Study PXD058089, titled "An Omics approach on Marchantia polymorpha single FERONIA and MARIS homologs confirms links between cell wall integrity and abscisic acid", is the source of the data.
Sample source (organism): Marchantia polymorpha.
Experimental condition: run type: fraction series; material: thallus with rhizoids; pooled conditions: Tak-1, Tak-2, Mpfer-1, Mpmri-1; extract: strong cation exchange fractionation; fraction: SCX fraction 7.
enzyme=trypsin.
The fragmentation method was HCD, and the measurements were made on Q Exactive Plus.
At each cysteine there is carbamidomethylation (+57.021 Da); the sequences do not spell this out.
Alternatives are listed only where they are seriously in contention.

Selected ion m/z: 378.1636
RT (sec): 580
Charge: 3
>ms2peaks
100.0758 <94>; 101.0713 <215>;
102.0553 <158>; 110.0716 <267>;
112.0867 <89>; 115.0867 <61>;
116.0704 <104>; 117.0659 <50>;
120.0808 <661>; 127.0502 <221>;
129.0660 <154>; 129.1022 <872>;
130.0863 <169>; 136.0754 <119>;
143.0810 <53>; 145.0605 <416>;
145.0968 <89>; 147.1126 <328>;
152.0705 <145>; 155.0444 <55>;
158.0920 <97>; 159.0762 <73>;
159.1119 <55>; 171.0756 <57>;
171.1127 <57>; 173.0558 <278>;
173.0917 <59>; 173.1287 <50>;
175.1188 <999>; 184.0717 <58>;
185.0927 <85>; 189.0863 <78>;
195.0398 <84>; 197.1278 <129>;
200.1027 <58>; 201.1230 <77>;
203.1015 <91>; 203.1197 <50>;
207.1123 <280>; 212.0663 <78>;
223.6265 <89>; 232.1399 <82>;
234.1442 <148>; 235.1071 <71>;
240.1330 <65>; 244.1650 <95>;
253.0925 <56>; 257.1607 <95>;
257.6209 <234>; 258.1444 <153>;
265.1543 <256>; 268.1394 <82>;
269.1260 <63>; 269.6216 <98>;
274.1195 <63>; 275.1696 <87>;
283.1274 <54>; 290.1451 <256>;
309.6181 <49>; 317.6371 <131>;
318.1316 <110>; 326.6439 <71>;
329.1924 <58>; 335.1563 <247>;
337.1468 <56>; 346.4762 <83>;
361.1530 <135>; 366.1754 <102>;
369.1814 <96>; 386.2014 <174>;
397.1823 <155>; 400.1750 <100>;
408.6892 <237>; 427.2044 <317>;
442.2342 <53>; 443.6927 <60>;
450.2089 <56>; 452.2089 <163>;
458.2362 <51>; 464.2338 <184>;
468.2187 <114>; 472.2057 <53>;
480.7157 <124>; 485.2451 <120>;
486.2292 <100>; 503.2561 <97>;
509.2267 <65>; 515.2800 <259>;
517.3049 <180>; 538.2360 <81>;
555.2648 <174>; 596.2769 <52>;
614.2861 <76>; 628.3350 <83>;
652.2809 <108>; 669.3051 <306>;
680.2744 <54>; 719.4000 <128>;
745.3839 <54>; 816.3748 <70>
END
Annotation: {"imm Q": 101.07, "imm H": 110.07, "imm R-17": 112.09, "imm F": 120.08, "a2": 145.06, "b2-18": 155.04, "y1-17": 158.09, "b2": 173.06, "y1": 175.12, "b3-18": 212.07, "y4-18^2": 269.13, "y4-17^2": 269.62, "y2": 290.15, "y5-17^2": 326.64, "y5^2": 335.16, "y6-17^2": 400.18, "y6^2": 408.69, "y3": 427.20, "y7-17^2": 443.69, "y7^2": 452.21, "y8-17^2": 472.21, "y8^2": 480.72, "y9^2": 509.23, "y4-17": 538.24, "y4": 555.26, "y5-17": 652.28, "y5": 669.31, "y6": 816.37}
Plausible peptides:
#1 DGGSFNQHDR (99%)
Modifications: none; Molecular formula: C45H65N17O18; Mass error: -0.3 ppm; Share of listed intensity explained: 41%; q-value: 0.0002; Neutral mass: 1131.469 Da